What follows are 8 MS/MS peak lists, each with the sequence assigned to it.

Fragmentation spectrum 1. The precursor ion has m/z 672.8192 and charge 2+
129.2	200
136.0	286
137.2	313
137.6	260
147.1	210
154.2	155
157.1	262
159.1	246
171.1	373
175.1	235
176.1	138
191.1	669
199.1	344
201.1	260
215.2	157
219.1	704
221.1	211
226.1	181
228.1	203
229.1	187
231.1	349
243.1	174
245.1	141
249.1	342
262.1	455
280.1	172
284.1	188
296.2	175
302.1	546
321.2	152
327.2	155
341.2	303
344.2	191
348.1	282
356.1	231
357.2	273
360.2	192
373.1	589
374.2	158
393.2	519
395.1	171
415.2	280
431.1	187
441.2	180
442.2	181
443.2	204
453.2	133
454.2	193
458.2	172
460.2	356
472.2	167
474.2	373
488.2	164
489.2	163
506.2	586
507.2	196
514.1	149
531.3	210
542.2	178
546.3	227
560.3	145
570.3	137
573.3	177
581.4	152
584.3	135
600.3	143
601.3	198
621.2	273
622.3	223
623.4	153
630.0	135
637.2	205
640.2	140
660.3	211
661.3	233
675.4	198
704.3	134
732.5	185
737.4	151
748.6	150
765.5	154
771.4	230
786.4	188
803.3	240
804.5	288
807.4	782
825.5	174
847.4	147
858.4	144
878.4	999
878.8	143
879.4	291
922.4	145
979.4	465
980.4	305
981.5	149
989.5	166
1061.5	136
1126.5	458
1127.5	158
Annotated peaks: y(1) +K at 147.1 | y(2) +D at 262.1 | y(3) +M at 393.2 | y(4) +I at 506.2 | y(5) +D at 621.2 | y(6) +W at 807.4 | y(7) +A at 878.4 | y(8) +T at 979.4 | y(9) +F at 1126.5 | b(2) +FA at 219.1 | y(4)-H2O at 488.2 | b(2)-H2O at 201.1 | b(3)-H2O at 348.1 | a(2) at 191.1 | W immonium at 159.1 | y(4) isotope at 507.2 | y(8) isotope at 980.4 | y(9) isotope at 1127.5
Top hit: FAFTAWDIMDK
Probability correct: 99%
Share of listed intensity explained: 31%

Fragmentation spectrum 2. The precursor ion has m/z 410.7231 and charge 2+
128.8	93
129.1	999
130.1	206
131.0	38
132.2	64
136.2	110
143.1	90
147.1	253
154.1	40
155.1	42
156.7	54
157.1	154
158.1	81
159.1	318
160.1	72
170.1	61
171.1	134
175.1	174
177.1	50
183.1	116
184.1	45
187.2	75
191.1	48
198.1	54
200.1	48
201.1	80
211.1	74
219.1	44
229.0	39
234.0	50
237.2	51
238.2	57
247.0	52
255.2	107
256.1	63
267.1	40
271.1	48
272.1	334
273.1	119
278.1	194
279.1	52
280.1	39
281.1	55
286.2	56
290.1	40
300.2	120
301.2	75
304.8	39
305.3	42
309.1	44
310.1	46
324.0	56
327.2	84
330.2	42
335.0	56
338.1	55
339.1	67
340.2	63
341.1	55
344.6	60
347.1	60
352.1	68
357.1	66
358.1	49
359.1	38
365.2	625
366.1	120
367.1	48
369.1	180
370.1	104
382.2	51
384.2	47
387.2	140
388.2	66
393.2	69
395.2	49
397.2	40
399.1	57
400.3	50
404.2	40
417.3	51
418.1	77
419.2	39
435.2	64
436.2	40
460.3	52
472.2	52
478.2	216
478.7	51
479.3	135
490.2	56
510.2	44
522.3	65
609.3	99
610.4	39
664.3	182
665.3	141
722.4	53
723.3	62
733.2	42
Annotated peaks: y(1) +K at 147.1 | y(2) +M at 278.1 | y(3) +S at 365.2 | y(4) +L at 478.2 | y(5) +W at 664.3 | b(2) +GV at 157.1 | y(4)-H2O at 460.3 | a(2) at 129.1 | W immonium at 159.1 | y(3) isotope at 366.1
Top hit: GVWLSMK
Probability correct: 99%
Share of listed intensity explained: 33%

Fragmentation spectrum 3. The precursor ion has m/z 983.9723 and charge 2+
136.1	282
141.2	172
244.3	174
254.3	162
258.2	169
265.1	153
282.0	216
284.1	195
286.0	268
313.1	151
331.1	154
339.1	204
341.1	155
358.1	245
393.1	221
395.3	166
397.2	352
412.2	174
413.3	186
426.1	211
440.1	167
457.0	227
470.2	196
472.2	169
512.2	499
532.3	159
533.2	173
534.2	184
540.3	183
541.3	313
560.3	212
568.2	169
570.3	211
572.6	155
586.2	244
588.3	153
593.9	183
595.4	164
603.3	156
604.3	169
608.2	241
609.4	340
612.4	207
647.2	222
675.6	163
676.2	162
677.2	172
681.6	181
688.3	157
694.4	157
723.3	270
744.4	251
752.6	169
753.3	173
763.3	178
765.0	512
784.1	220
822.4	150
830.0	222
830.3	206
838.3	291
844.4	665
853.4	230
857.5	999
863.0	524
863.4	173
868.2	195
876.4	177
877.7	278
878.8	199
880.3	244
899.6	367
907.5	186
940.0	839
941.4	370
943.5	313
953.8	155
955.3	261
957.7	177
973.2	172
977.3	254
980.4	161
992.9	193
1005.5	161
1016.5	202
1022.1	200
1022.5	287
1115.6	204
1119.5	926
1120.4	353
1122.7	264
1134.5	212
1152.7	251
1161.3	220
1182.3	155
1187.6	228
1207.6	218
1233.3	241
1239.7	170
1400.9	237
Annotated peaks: y(2) +PK at 244.3 | y(3) +N at 358.1 | y(5) +YS at 608.2 | y(6) +D at 723.3 | y(7) +D at 838.3 | y(9) +AI at 1022.5 | y(9)^2+ at 512.2 | y(10) +P at 1119.5 | y(10)^2+ at 560.3 | b(10) at 1016.5 | y(3)-NH3 at 341.1 | b(8)-H2O at 830.3 | y(10) isotope at 1120.4
Top hit: YDLGLTANPAIDDYSNPK
Probability correct: 90%
Share of listed intensity explained: 17%

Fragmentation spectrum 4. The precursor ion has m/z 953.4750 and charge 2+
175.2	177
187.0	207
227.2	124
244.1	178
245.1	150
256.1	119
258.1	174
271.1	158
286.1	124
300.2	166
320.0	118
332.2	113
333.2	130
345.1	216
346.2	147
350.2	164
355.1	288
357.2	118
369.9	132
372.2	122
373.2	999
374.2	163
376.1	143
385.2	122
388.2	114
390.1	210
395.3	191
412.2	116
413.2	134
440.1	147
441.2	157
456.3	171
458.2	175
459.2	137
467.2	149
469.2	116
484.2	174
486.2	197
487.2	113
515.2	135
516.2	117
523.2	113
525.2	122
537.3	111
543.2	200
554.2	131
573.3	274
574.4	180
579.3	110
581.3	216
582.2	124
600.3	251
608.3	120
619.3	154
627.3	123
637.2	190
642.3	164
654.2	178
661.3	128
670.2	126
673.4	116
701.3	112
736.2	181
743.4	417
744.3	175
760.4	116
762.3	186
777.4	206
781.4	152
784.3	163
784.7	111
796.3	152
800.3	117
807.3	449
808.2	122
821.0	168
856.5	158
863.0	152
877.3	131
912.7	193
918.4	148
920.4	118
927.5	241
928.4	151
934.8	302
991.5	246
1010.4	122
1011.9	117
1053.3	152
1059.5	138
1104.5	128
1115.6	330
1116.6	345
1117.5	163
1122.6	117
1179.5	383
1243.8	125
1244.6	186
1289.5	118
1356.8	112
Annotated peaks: y(4) at 376.1 | y(5) +M(+15.99) at 523.2 | y(6) +N at 637.2 | y(7) +V at 736.2 | y(8) +A at 807.3 | y(9) +I at 920.4 | y(10) +A at 991.5 | y(11) +M at 1122.6 | y(12) +G at 1179.5 | b(2) +DA at 187.0 | b(3) +G at 244.1 | b(4) +E at 373.2 | b(5) +I at 486.2 | b(8) +IQG at 784.3 | y(6)-H2O at 619.3 | y(11)-H2O at 1104.5 | b(4)-H2O at 355.1 | a(4) at 345.1 | a(5) at 458.2 | b(6)-H2O or y(12)-H2O^2+ at 581.3 | b(4) isotope at 374.2 | y(8) isotope at 808.2
Top hit: DAGEIIQGMAIAVNM(+15.99)GATK
Probability correct: 99%
Share of listed intensity explained: 30%

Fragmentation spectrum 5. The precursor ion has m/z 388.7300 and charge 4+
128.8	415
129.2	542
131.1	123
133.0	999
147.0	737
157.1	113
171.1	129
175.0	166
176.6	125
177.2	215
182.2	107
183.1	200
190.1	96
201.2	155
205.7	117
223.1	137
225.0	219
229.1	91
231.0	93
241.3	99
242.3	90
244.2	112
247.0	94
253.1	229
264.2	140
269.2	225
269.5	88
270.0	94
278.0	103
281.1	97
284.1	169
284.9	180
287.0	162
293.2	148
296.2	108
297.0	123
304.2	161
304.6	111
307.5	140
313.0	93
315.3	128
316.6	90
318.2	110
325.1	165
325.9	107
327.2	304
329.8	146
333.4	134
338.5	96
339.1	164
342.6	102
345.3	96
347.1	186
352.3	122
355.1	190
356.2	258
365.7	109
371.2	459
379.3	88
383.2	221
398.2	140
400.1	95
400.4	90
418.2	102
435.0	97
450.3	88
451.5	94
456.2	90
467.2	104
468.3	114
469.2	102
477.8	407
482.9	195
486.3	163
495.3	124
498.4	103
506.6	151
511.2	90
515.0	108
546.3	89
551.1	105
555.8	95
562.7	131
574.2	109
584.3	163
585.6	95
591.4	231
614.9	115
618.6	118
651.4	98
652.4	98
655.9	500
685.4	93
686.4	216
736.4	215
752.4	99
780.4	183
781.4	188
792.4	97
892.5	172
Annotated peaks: y(1) +R at 175.0 | y(2) +E at 304.2 | y(3) +N at 418.2 | y(6) +PGI at 685.4 | y(8)^2+ +IR at 477.8 | y(11)^2+ +GGL at 591.4 | y(12)^2+ +E at 655.9 | b(3) +LKE at 371.2 | b(7)^2+ at 356.2 | b(9)^2+ +RP at 482.9
Top hit: LKEGGLIRPGINER
Probability correct: 99%
Share of listed intensity explained: 16%

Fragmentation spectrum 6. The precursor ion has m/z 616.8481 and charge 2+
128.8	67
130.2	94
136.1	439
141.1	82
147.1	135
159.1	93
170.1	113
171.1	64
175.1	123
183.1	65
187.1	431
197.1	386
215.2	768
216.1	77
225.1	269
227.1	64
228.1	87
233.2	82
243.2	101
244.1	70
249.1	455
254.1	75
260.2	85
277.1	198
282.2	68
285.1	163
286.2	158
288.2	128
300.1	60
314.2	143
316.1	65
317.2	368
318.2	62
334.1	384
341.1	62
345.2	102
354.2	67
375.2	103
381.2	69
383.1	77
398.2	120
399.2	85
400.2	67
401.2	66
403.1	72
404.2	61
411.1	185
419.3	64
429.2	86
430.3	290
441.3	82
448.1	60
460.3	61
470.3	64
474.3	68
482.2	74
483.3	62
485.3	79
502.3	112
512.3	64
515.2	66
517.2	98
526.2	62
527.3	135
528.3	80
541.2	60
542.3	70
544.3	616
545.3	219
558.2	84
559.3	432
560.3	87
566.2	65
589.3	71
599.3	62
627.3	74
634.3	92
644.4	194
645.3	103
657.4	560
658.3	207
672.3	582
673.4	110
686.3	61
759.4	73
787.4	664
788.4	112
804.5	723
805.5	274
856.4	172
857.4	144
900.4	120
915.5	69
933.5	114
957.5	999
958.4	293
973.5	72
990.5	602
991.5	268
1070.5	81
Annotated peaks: y(1) +K at 147.1 | y(2) +L at 260.2 | y(3) +G at 317.2 | y(4) +L at 430.3 | y(5) +N at 544.3 | y(6) +I at 657.4 | y(7) +F at 804.5 | y(8) +E at 933.5 | y(9) +G at 990.5 | b(4) at 429.2 | y(5)-NH3 at 527.3 | y(7)-NH3 at 787.4 | y(8)-H2O at 915.5 | b(2)-H2O at 225.1 | b(3)-H2O at 282.2 | b(4)-H2O at 411.1 | b(5)-H2O at 558.2 | a(2) at 215.2 | b(2) or y(2)-NH3 at 243.2 | y(5) isotope at 545.3 | y(6) isotope at 658.3 | y(7)-NH3 isotope at 788.4 | y(7) isotope at 805.5 | y(9) isotope at 991.5
Top hit: ELGEFINLGLK
Probability correct: 99%
Share of listed intensity explained: 40%

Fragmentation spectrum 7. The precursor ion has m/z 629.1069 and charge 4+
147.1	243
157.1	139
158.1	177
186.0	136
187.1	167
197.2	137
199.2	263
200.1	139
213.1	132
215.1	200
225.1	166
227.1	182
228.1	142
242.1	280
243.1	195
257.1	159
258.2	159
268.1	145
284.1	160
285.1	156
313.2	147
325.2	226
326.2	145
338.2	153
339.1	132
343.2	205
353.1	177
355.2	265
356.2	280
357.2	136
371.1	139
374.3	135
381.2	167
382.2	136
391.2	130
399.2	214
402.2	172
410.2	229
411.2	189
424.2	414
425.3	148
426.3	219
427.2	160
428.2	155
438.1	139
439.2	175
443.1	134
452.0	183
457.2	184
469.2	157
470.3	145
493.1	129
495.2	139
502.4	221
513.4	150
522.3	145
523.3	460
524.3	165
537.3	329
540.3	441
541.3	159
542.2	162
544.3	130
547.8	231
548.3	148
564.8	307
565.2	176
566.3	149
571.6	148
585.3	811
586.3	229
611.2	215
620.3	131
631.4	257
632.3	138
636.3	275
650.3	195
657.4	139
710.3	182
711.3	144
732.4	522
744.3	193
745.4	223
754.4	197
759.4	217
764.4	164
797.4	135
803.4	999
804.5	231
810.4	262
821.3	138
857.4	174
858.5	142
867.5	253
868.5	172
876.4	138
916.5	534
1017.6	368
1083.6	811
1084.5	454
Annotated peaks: y(1) +K at 147.1 | y(3) +VQ at 374.3 | y(4) +Q at 502.4 | y(5) +E at 631.4 | y(6) +L at 744.3 | y(7) +L at 857.4 | y(9) +PE at 1083.6 | y(14)^2+ at 810.4 | b(2) +NA at 186.0 | b(4) +GL at 356.2 | b(5) +L at 469.2 | b(6) +A at 540.3 | y(2)-H2O at 257.1 | b(3)-H2O at 225.1 | b(4)-H2O at 338.2 | b(6)-H2O at 522.3 | b(6)-NH3 at 523.3 | a(2) at 158.1 | a(3) at 215.1 | b(15)^2+ or b(8)-NH3 at 764.4 | b(6)-NH3 isotope at 524.3 | b(6) isotope at 541.3 | y(5) isotope at 632.3 | y(9) isotope at 1084.5
Top hit: NAGLLAIQILASHQPELLEQVQK
Probability correct: 99%
Share of listed intensity explained: 27%

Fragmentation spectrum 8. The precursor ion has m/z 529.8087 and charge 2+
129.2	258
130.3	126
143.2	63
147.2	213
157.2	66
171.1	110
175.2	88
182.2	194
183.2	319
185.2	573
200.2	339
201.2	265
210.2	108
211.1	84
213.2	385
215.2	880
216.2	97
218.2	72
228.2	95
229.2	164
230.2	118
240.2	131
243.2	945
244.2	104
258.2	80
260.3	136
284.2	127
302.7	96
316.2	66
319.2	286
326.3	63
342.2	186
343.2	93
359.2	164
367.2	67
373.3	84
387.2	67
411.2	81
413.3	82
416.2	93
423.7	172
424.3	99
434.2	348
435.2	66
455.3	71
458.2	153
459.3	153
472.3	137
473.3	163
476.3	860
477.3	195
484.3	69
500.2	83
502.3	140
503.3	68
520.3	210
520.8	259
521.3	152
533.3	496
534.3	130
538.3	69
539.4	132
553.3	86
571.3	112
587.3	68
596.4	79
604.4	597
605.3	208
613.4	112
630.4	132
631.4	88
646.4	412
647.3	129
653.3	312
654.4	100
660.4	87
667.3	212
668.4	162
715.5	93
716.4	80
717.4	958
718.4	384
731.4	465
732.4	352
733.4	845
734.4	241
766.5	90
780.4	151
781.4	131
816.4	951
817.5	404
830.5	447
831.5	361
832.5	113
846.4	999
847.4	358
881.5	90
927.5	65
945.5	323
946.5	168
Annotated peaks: y(1) +K at 147.2 | y(2) +A at 218.2 | y(3) +T at 319.2 | y(4) +D at 434.2 | y(5) +V at 533.3 | y(6) +I at 646.4 | y(7) +A at 717.4 | y(7)^2+ at 359.2 | y(8) +V at 816.4 | y(9) +E at 945.5 | y(9)^2+ at 473.3 | b(2) +IE at 243.2 | b(3) +V at 342.2 | b(4) +A at 413.3 | y(2)-H2O at 200.2 | y(4)-H2O at 416.2 | y(9)-H2O at 927.5 | a(2) at 215.2 | prec-H2O^2+ at 520.8 | y(4) isotope at 435.2 | y(5) isotope at 534.3 | y(6) isotope at 647.3 | y(7) isotope at 718.4 | y(8) isotope at 817.5 | y(9) isotope at 946.5
Top hit: IEVAIVDTAK
Probability correct: 99%
Share of listed intensity explained: 37%

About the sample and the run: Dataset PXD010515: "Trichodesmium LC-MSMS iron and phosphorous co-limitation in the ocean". Sample from Trichodesmium erythraeum IMS101. Conditions of this sample: strain: IMS101. Proteolysis was carried out with trypsin. Spectrometer: Orbitrap Fusion. Fragment masses are of low resolution, good to about 0.5 m/z.